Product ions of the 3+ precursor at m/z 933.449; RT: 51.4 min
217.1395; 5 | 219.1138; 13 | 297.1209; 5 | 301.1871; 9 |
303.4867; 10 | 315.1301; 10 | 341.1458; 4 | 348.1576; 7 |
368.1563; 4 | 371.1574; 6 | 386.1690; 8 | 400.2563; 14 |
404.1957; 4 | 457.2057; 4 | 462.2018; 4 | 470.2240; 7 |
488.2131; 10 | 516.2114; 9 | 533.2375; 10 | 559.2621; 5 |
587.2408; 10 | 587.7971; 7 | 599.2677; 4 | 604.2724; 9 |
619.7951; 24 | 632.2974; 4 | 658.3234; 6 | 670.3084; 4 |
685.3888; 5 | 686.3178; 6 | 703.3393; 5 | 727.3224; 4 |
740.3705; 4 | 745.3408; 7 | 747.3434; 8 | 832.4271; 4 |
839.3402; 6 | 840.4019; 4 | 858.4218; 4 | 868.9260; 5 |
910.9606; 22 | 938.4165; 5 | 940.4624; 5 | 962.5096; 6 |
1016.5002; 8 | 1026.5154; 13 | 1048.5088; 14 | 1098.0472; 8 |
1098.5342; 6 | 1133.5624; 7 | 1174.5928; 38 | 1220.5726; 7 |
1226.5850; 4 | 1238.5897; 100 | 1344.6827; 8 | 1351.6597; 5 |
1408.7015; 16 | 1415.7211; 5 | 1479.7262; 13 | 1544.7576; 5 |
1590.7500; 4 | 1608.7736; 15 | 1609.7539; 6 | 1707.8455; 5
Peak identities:
m/z 301.1871: y3+
m/z 400.2563: y4+
m/z 685.3888: y7+
m/z 832.4271: y8+
m/z 1026.5154: y10+
m/z 1238.5897: y12+
m/z 619.7951: y12++
m/z 1351.6597: y13+
m/z 1408.7015: y14+
m/z 1479.7262: y15+
m/z 740.3705: y15++
m/z 1608.7736: y16+
m/z 1707.8455: y17+
m/z 940.4624: y19++
m/z 1048.5088: y21++
m/z 1098.0472: y22++
m/z 1133.5624: y23++
m/z 219.1138: b2+
m/z 348.1576: b3+
m/z 462.2018: b4+
m/z 533.2375: b5+
m/z 604.2724: b6+
m/z 703.3393: b7+
m/z 962.5096: y10-CH4SO+
m/z 1174.5928: y12-CH4SO+
m/z 1220.5726: y12-H2O+
m/z 587.7971: y12-CH4SO++
m/z 1590.7500: y16-H2O+
m/z 1016.5002: y21-CH4SO++
m/z 516.2114: b5-NH3+
m/z 587.2408: b6-NH3+
m/z 686.3178: b7-NH3+
m/z 297.1209: internal AEN-H2O
m/z 315.1301: internal AEN
m/z 386.1690: internal AENA
Peptide: FAENAAVSEATVEAGIPDGHM(+15.99)GLDVGPK [firm]
Mods: oxidation on M21
Elemental formula: C120H188N32O43S
Calculated mass: 2797.3229 Da
Explained intensity: 71%
Organism: Drosophila melanogaster

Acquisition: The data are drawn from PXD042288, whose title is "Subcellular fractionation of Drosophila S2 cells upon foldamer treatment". The sample was obtained from Drosophila melanogaster. The study examines how synthetic foldamers that mimic double-stranded DNA affect the chromatin-bound proteome, with a focus on interference with the origin recognition complex. Drosophila cells were grown with 10 µM foldamer or without foldamer for 48 h, then separated into subcellular fractions for proteomic comparison. Cells were separated with a subcellular protein fractionation kit with an adapted MNase step, then digested by iST with SP3. Peptides were run on nanoLC C18 with a 50-min gradient and DDA on a Q Exactive HF or Orbitrap Exploris 480. Conditions of this sample: material: cultured cells; medium: Schneider's Drosophila medium; time: 48 h. Digestion enzyme: trypsin. MS/MS on Q Exactive HF, fragmentation by HCD.